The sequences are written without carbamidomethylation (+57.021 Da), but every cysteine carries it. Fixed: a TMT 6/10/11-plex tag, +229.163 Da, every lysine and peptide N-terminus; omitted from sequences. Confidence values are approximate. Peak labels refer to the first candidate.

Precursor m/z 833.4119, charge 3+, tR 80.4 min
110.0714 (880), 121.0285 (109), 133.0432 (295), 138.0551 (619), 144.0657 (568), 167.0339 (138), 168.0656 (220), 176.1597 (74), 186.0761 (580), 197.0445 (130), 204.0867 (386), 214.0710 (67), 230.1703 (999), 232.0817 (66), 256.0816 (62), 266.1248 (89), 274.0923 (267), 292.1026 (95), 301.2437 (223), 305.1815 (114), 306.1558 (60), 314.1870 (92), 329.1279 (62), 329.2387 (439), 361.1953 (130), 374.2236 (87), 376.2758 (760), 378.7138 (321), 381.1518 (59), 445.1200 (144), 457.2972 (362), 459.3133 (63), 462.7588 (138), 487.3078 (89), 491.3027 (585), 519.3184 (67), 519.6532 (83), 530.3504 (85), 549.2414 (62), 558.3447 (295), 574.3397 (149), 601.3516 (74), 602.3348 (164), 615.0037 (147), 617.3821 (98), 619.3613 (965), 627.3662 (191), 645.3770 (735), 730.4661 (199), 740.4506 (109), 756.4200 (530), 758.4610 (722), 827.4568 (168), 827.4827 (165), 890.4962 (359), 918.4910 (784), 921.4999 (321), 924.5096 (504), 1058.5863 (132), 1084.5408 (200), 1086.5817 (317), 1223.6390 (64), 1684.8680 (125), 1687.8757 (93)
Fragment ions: y1 +K at 376.2758 | y2 +D at 491.3027 | y3 +Q at 619.3613 | y4 +H at 756.4200 | y4++ at 378.7138 | y5 +A at 827.4568 | y6 +P at 924.5096 | y6++ at 462.7588 | y7 +C at 1084.5408 | b1 +V at 329.2387 | b2 +Q at 457.2972 | b3 +T at 558.3447 | b4 +S at 645.3770 | b5 +L at 758.4610 | b6 +C at 918.4910 | b8 +PA at 1086.5817 | b9 +H at 1223.6390 | y3-H2O at 601.3516 | y3-NH3 at 602.3348 | b4-H2O at 627.3662 | b5-H2O at 740.4506 | a1 at 301.2437 | a3 at 530.3504 | a4 at 617.3821 | a5 at 730.4661 | a6 at 890.4962 | a8 at 1058.5863 | oxonium HexNAc fragment at 138.0551 | oxonium HexNAc fragment at 144.0657 | oxonium HexNAc-2H2O at 168.0656 | oxonium HexNAc-H2O at 186.0761 | oxonium HexNAc at 204.0867 | oxonium NeuAc-H2O at 274.0923 | oxonium NeuAc at 292.1026 | Y0++ at 921.4999 | internal-HQ at 266.1248 | internal-PAH at 306.1558 | internal-CPA at 329.1279 | internal-HQD at 381.1518 | internal-PAHQD at 549.2414 | imm. H at 110.0714 | imm. C(cam) at 133.0432 | cleaved tag at 230.1703
Potential peptides:
1. VQTSLCPAHQDK with O-linked sugar of composition HexNAc1Hex1NeuAc1 (+656.228 Da) (unlocalised)	90%
Observed mass: 2497.214 Da

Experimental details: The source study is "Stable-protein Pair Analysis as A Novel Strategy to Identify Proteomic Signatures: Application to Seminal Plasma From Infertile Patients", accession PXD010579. The sample was prepared from Homo sapiens. Conditions of this sample: material: seminal plasma. Digestion enzyme: trypsin. MS/MS on LTQ Orbitrap Velos, fragmentation by HCD.